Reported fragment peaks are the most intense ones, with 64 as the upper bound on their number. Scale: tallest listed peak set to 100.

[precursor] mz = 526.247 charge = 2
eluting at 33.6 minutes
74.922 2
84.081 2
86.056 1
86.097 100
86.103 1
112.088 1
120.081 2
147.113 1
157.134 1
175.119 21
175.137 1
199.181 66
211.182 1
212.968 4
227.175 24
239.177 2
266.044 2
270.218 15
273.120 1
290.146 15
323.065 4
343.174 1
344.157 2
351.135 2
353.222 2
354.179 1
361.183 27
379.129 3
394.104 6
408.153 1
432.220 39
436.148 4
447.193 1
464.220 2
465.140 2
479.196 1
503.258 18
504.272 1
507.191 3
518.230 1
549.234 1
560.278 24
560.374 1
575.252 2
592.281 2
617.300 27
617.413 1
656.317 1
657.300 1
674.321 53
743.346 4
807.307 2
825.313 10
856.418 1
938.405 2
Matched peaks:
- 175.119: y1 +R
- 290.146: y2 +D
- 361.183: y3 +A
- 432.220: y4 +A
- 503.258: y5 +A
- 560.278: y6 +G
- 617.300: y7 +G
- 674.321: y8 +G
- 825.313: y9 +C[Trioxidation]
- 938.405: y10 +L
- 227.175: b2 +LL
- 549.234: b6
- 273.120: y2-NH3
- 343.174: y3-H2O
- 344.157: y3-NH3
- 656.317: y8-H2O
- 657.300: y8-NH3
- 807.307: y9-H2O
- 199.181: a2
- 266.044: int. C[Trioxidation]GG
- 323.065: int. C[Trioxidation]GGG
- 379.129: int. LC[Trioxidation]GG
- 86.097: imm(L/I)
- 112.088: imm(R-NH3)
Sequence: LLC[Trioxidation]GGGAAADR [0.90]
PTMs: trioxidation on C3; Cleavages seen: 10 of 10; Taxon: Bos taurus; Precursor neutral mass: 1050.479 Da; Residues the ladder does not order: none

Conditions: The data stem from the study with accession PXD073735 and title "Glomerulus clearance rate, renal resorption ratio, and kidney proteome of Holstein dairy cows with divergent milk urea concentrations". The sample was prepared from Bos taurus. Sample conditions: strain: German Holstein; material: kidney cortex and medulla; medium: total mixed ration, 15% crude protein. The proteins had been digested by trypsin. What were the spectra measured on? Q Exactive HF.